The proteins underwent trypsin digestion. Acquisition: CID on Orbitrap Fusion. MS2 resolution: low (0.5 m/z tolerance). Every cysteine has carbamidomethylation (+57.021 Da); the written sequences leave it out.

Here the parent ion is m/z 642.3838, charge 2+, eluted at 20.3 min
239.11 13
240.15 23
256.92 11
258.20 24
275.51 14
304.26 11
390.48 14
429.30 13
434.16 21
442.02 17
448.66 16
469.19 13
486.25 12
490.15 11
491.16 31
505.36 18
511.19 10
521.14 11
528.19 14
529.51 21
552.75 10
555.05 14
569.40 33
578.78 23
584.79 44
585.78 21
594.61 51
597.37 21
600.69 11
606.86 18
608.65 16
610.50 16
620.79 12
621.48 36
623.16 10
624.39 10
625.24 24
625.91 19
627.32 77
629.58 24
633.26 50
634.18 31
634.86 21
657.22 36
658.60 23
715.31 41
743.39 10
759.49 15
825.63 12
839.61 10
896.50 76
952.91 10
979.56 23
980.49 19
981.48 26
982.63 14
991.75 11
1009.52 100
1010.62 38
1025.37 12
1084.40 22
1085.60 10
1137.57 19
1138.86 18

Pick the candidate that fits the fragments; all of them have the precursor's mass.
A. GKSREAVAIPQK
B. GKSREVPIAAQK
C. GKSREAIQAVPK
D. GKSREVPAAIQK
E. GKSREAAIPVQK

Pick D, GKSREVPAAIQK. Count the b and y ions that match: 7 for A, 9 for B, 5 for C, 11 for D and 8 for E.

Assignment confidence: very strong
Fragment annotation: 627.32 (y6) | 429.30 (b4) | 657.22 (b6 +EV) | 896.50 (b9 +PAA) | 1009.52 (b10 +I) | 1137.57 (b11 +Q) | 569.40 (b11^2+) | 633.26 (prec-18^2+) | 1010.62 (b10 isotope)